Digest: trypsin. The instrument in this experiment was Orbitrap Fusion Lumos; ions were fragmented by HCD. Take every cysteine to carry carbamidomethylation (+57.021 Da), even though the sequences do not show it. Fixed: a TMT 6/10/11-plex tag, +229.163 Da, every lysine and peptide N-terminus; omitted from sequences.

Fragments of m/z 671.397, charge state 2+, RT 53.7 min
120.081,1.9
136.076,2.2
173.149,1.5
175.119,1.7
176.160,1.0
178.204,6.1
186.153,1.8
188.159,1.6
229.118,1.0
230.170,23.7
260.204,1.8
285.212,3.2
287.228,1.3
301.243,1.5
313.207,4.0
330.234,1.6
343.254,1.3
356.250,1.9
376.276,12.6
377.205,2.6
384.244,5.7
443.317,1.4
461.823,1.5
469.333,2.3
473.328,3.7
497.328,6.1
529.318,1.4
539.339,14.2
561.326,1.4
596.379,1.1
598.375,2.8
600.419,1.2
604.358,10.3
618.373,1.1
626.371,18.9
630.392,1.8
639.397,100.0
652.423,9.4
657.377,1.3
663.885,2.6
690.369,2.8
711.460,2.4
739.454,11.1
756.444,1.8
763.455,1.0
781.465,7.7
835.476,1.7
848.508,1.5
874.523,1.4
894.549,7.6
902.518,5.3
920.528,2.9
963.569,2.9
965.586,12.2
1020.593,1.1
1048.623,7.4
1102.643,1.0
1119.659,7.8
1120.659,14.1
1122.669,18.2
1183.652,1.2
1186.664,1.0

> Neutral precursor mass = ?
1340.779 Da; that is (m/z − 1.00728) times 2.

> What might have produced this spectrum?
M(+15.99)ALEIYK
ID confidence: 0.99

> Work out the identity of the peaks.
136.076: imm. Y | 230.170: whole tag | 376.276: y1 | 377.205: b1 | 384.244: b2-CH4SO | 497.328: b3-CH4SO | 539.339: y2 | 561.326: b3 | 626.371: b4-CH4SO | 639.397: precursor-CH4SO(2+) | 652.423: y3 | 690.369: b4 | 739.454: b5-CH4SO | 763.455: y4-H2O | 781.465: y4 | 894.549: y5 | 902.518: b6-CH4SO | 965.586: y6

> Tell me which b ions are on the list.
b1, b3 and b4.

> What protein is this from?
C4b-binding protein (C4bpa, P08607), residues 442 to 448 (other genes whose proteins hold it: 1).

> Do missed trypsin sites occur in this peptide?
None.

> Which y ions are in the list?
y1, y2, y3, y4, y5 and y6.